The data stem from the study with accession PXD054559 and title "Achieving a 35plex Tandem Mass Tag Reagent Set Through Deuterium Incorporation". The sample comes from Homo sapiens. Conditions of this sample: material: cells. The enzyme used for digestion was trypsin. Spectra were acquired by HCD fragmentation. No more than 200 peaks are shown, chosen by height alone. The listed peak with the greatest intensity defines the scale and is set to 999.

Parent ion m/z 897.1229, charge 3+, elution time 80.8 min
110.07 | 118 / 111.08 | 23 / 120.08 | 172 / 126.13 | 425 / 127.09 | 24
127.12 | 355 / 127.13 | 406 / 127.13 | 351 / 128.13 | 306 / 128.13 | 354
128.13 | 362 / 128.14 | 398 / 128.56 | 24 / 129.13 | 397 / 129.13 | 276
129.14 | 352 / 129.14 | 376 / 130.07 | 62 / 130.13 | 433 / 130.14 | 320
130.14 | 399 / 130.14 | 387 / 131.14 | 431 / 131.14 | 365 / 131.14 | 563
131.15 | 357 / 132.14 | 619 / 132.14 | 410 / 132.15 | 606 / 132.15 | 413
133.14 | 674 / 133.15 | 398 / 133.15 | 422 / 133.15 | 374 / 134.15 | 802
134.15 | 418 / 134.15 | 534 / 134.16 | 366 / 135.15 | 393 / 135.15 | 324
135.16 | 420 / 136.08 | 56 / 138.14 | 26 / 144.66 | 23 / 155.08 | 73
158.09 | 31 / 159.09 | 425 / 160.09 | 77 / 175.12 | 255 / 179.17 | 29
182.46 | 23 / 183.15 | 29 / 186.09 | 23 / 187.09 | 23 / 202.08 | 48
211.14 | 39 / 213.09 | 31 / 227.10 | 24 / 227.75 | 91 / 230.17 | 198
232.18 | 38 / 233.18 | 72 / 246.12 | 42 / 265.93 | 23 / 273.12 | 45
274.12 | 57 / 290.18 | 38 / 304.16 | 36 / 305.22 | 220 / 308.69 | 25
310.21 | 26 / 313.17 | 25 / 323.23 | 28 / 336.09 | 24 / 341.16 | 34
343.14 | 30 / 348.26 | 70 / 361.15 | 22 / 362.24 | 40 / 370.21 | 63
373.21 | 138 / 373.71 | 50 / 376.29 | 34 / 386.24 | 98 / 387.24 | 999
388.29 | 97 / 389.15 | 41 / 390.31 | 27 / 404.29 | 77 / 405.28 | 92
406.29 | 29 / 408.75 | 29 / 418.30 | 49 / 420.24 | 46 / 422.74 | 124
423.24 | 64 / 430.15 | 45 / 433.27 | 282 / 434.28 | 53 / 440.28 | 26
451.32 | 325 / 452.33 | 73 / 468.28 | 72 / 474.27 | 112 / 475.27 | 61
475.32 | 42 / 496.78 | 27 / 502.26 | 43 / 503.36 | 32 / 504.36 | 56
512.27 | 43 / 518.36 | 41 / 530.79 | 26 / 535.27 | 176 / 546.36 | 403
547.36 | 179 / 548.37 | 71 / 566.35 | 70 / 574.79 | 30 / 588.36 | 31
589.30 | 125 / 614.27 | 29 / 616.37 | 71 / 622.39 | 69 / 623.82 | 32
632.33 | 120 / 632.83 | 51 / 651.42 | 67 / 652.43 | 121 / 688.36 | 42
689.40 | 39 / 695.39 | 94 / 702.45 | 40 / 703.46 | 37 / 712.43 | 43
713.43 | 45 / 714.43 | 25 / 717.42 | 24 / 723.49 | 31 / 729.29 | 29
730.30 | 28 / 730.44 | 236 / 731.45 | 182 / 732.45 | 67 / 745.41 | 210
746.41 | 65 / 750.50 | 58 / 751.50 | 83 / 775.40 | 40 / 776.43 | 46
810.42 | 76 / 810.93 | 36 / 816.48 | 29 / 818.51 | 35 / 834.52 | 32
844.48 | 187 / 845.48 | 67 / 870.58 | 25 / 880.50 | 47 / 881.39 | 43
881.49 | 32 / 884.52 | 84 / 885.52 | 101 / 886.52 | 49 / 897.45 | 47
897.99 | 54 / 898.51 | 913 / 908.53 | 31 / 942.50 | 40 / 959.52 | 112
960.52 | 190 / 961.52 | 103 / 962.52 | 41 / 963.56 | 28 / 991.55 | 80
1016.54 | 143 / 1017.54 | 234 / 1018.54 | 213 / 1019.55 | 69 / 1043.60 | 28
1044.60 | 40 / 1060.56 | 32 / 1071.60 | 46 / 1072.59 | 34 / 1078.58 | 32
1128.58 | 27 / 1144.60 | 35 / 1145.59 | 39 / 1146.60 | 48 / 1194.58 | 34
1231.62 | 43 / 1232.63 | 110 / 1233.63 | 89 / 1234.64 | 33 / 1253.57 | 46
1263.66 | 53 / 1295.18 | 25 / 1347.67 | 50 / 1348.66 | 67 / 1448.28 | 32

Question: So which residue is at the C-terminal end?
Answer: Arginine (R).

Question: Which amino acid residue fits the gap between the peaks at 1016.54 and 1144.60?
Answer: Observed 128.06, residue mass 128.06, matched to glutamine (Q).

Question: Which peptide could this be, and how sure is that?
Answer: [+304.2071]-QLPSPGWSWDSQGPSSTLGLER [very strong, 99%]

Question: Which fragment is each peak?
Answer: 126.13: reporter ion, 127.12: reporter ion, 127.13: reporter ion, 127.13: reporter ion, 128.13: reporter ion, 128.13: reporter ion, 128.13: reporter ion, 128.14: reporter ion, 129.13: reporter ion, 129.13: reporter ion, 129.14: reporter ion, 129.14: reporter ion, 130.13: reporter ion, 130.14: reporter ion, 130.14: reporter ion, 130.14: reporter ion, 131.14: reporter ion, 131.14: reporter ion, 131.14: reporter ion, 131.15: reporter ion, 132.14: reporter ion, 132.14: reporter ion, 132.15: reporter ion, 132.15: reporter ion, 133.14: reporter ion, 133.15: reporter ion, 133.15: reporter ion, 133.15: reporter ion, 134.15: reporter ion, 134.15: reporter ion, 134.15: reporter ion, 134.16: reporter ion, 135.15: reporter ion, 135.15: reporter ion, 135.16: reporter ion, 158.09: y1-NH3, 159.09: Imm-W, 160.09: Imm-W iso1, 175.12: y1, 273.12: internal SQG, 304.16: y2, 305.22: intact tag, 341.16: internal PGW, 389.15: internal SWD, 405.28: a1, 406.29: a1 iso1, 433.27: b1, 434.28: b1 iso1, 474.27: y4, 475.27: y4 iso1, 518.36: a2, 546.36: b2, 547.36: b2 iso1, 548.37: b2 iso2, 702.45: a4, 703.46: a4 iso1, 712.43: b4-H2O, 730.44: b4, 731.45: b4 iso1, 732.45: b4 iso2, 884.52: b6, 942.50: y9-NH3, 959.52: y9, 1016.54: y10, 1144.60: y11, 1231.62: y12